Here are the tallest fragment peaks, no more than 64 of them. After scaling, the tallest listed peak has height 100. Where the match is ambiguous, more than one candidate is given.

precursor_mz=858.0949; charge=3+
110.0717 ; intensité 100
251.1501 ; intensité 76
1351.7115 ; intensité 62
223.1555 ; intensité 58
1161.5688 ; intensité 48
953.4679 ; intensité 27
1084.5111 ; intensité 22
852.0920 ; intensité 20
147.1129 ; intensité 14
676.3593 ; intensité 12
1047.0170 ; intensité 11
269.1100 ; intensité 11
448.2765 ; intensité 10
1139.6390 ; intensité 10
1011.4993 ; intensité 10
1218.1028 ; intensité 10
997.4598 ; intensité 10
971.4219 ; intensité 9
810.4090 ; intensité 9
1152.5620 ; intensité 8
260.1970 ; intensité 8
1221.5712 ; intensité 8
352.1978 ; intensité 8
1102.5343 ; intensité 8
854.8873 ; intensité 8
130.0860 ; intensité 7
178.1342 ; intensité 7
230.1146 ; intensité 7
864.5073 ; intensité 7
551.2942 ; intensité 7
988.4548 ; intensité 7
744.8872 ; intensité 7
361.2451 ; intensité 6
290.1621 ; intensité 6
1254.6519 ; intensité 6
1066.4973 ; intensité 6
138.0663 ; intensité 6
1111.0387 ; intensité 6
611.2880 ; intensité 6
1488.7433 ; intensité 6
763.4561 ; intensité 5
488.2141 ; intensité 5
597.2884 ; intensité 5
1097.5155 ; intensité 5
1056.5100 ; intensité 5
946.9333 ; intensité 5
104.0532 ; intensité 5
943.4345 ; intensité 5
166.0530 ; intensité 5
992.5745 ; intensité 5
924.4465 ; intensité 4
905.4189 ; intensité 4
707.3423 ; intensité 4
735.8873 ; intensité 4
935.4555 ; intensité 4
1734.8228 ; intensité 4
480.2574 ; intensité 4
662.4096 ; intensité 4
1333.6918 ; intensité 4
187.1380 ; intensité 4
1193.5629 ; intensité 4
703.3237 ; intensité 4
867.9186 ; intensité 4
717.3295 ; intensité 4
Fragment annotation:
y1 +K 147.1129
y2 +L 260.1970
y3 +T 361.2451
y4 +S 448.2765
y6 +TL 662.4096
y7 +T 763.4561
y8 +T 864.5073
y10 +FQ 1139.6390
y11 +D 1254.6519
y12 +P 1351.7115
y12++ 676.3593
y13++ +H 744.8872
y14++ +M 810.4090
y15 +D 1734.8228
y15++ 867.9186
y18++ +SSI 1011.4993
y19++ +A 1047.0170
y20++ +Q 1111.0387
y21++ +T 1161.5688
y22++ +L 1218.1028
b2 +HL 251.1501
b3 +T 352.1978
b4 +Q 480.2574
b5 +A 551.2942
b9 953.4679
b10 +M 1084.5111
b11 +H 1221.5712
b11++ 611.2880
b13++ +PD 717.3295
b15++ +FQ 854.8873
b16++ +T 905.4189
y1-NH3 130.0860
y12-H2O 1333.6918
y13-H2O++ 735.8873
y20-NH3++ 1102.5343
y21-H2O++ 1152.5620
b7-H2O 707.3423
b9-H2O 935.4555
b10-H2O 1066.4973
b17-H2O++ 946.9333
b18-H2O++ 997.4598
b20-H2O++ 1097.5155
a2 223.1555
a10 1056.5100
precursor-H2O+++ 852.0920
TQ internal 230.1146
PDFQ internal 488.2141
imm(M) 104.0532
imm(H) 110.0717
Suggested sequence: HLTQASSIDMHPDFQTTTLSTLK 0.99
Chemical formula: C111H178N30O38S
Theoretical neutral mass: 2571.2639 Da
Precursor mass error: -0.4 ppm
Share of listed intensity explained: 89%
Bond coverage: 18 of 22
Source protein: Fibrinogen alpha chain (FGA, P14448)
Protein positions: 203-225
Protein's organism: Gallus gallus
Order not fixed by the main ion series: S6-I8, F14-Q15, T18-L19

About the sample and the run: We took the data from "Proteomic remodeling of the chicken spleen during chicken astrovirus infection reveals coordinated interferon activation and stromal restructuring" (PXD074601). In terms of species, the sample is from Gallus gallus. Spleen homogenized in SDS buffer, FASP digestion with trypsin/LysC after TCEP reduction and MMTS alkylation; nanoAcquity UPLC RP-18 160 min gradient, Q Exactive, data-dependent top-12 MS/MS, label-free quantification. Proteolysis: trypsin. What were the spectra measured on? Q Exactive.